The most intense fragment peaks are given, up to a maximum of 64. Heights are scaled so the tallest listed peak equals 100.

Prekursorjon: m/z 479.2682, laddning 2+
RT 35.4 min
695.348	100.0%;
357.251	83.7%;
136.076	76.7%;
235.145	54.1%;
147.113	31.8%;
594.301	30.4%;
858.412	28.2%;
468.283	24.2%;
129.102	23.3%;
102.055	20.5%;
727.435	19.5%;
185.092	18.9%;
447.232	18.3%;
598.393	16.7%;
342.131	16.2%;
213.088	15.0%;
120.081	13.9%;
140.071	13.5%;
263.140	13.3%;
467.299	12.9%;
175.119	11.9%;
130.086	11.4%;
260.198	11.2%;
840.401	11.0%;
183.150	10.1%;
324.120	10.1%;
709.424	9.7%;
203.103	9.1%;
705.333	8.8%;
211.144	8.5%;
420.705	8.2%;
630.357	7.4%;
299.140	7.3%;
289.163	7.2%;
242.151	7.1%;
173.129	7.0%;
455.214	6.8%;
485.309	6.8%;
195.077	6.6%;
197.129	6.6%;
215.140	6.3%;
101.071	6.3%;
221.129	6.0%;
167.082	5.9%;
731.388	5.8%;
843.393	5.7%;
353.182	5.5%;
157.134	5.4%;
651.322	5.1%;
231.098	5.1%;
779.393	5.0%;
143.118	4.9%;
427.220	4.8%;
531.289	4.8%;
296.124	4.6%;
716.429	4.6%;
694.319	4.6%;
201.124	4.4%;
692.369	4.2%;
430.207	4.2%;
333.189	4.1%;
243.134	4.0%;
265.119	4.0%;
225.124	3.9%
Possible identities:
  ETELQPLK (confident)
Mods: none; Elemental formula: C42H72N10O15; Theoretical neutral mass: 956.5179 Da; Bond coverage: 6 of 7
Interpreted peaks:
147.113: y1
260.198: y2
357.251: y3
485.309: y4
598.393: y5
727.435: y6
231.098: b2
129.102: y1-H2O
130.086: y1-NH3
467.299: y4-H2O
468.283: y4-NH3
709.424: y6-H2O
213.088: b2-H2O
342.131: b3-H2O
455.214: b4-H2O
102.055: a1
203.103: a2
101.071: imm(Q)

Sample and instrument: Sample details: organism: Diploria labyrinthiformis; material: coral nubbin (tissue with skeleton). The digestion used trypsin. Source instrument: Orbitrap Fusion Lumos.